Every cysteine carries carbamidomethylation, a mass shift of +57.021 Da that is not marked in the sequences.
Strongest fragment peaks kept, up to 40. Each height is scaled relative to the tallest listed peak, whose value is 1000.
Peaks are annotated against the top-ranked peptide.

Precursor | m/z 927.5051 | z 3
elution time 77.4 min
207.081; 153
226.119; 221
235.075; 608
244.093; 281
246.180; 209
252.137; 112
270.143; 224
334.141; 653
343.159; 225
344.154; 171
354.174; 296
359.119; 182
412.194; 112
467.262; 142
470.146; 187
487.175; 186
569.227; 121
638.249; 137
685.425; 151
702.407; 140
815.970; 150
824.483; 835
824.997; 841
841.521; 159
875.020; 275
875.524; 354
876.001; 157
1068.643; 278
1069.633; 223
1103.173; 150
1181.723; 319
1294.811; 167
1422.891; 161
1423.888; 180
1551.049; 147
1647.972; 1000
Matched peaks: 246.180 = y2, 685.425 = y7, 841.521 = y8, 1068.643 = y10, 1181.723 = y11, 1294.811 = y12, 1422.891 = y13, 1647.972 = y15, 824.483 = y15^2, 875.020 = y16^2, 235.075 = b2, 334.141 = b3, 815.970 = y15-NH3^2, 270.143 = b3-CH4SO, 207.081 = a2, 226.119 = internal PQ, 244.093 = internal QD, 343.159 = internal VQD, 354.174 = internal PQQ, 359.119 = internal DNE, 467.262 = internal PQQI, 487.175 = internal QDNE, 875.524 = y16^2 iso1, 1423.888 = y13 iso1
Best candidate: M(ox)SVQDNEVLTPQQIINIRPVTAAVK
Match confidence: strong
Mods: oxidation on M1; Theoretical neutral mass: 2779.4902 Da; Precursor error: +1.2 ppm; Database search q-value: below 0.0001; Protein match: DNA-directed RNA polymerase subunit beta (rpoB, Q04IK6); Protein's organism: Streptococcus pneumoniae; Precursor neutral mass: 2779.493 Da; Order not fixed by the main ion series: M1-S2, Q4-L9, P11-Q12, N16-I17, P19-A23, V24-K25

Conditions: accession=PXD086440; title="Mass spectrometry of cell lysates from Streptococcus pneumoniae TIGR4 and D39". Species listed for the study: Streptococcus pneumoniae TIGR4 and Streptococcus pneumoniae D39. The sample: strain: D39; genotype: wild type; material: cell lysate; extract: size-exclusion fractions 4-5, >10 kDa, SDS-PAGE band. Digestion protease: trypsin. Data were collected on Q Exactive HF.